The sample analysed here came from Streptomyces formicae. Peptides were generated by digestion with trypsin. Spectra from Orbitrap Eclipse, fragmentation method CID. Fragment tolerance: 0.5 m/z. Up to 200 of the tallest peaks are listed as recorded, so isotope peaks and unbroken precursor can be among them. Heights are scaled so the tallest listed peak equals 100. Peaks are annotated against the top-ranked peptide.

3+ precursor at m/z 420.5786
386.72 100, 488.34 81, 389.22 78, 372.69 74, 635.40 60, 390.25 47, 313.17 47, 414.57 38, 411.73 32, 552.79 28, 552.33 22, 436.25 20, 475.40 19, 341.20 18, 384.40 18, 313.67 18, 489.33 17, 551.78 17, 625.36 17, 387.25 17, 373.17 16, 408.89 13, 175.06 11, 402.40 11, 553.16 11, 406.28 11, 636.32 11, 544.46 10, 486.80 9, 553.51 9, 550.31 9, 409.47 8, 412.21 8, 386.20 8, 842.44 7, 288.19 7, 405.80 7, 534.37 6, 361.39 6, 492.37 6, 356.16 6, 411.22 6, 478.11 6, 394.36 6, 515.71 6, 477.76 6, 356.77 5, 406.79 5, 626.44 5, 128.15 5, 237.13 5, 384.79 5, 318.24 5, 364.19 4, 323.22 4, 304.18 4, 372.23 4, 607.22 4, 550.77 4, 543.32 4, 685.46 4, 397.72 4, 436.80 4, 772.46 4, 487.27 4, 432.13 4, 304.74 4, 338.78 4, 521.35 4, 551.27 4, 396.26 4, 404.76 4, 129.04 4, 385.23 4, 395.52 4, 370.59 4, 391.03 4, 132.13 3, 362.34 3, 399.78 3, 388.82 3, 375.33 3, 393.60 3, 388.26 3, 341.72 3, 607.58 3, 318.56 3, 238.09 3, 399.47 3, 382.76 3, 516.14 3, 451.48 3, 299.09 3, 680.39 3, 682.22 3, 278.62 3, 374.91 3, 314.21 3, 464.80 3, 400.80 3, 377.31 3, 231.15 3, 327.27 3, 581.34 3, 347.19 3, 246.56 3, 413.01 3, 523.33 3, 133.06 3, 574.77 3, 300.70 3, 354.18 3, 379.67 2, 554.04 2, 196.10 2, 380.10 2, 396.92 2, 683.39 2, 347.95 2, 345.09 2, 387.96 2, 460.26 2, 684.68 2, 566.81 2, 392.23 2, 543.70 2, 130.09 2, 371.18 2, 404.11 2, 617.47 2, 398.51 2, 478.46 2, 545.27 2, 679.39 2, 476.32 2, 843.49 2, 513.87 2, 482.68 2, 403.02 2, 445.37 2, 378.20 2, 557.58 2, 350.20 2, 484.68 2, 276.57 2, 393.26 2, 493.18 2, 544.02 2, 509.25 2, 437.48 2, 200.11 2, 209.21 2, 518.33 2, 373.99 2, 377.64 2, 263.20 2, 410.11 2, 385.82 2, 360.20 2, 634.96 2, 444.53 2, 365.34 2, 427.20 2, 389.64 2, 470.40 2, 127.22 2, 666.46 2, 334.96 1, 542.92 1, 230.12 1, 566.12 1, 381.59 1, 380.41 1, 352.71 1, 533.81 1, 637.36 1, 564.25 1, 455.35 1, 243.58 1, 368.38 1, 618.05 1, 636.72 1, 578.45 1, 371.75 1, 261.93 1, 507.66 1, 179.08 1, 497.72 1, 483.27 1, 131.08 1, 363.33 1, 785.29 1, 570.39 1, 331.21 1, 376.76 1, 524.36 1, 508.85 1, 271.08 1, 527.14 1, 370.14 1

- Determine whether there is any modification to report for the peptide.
  Affirmative: a TMTpro tag on the N-terminus and carbamidomethylation on C3.

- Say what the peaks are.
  [(386.72, "b4^2"), (488.34, "y4"), (389.22, "y3"), (635.40, "b3"), (313.17, "y5^2"), (414.57, "precursor-18^3"), (436.25, "b5^2"), (475.40, "b2"), (384.40, "y6-18^2"), (489.33, "y4+i"), (625.36, "y5"), (175.06, "y1"), (636.32, "b3+i"), (486.80, "b6^2"), (842.44, "y7"), (288.19, "y2"), (626.44, "y5+i"), (772.46, "b4"), (476.32, "b2+i"), (843.49, "y7+i")]

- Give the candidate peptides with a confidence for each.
  (tmtpro)-IGC(cam)HVTLR
Est. probability: 0.99

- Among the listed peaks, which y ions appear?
  y1, y2, y3, y4, y5 and y7.

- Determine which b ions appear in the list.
  b2, b3, b4, b5 and b6.